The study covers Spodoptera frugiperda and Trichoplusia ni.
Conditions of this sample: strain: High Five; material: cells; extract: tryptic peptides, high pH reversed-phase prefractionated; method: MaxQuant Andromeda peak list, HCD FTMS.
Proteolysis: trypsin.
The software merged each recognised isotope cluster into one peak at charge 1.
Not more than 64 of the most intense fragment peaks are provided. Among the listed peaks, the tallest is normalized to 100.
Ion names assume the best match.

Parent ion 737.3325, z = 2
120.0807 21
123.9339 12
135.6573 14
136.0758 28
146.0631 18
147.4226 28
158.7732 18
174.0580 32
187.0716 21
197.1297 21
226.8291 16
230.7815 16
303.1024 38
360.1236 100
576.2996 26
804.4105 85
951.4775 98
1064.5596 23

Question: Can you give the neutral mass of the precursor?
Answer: Result 1472.650 Da; calc: (m/z − 1.00728) × 2.

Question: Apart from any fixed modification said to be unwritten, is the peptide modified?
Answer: The answer is yes: acetylation on the N-terminus.

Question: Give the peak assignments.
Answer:
* 120.0807 = immonium F
* 136.0758 = immonium Y
* 146.0631 = a1
* 174.0580 = b1
* 187.0716 = int EG
* 303.1024 = b2
* 360.1236 = b3
* 576.2996 = y5
* 804.4105 = y7
* 951.4775 = y8

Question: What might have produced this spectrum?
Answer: (+42.01)-MEGYFDISNDLK
Match probability: 99%
Could also be: none found

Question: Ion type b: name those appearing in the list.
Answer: b1, b2 and b3.

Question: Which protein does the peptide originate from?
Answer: Cyclic AMP response element-binding protein A (LOC113507608, A0A7E5WZF4, Trichoplusia ni), residues 1 to 12.

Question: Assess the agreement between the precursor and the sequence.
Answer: Theoretical m/z 737.3319; mass error +0.7 ppm.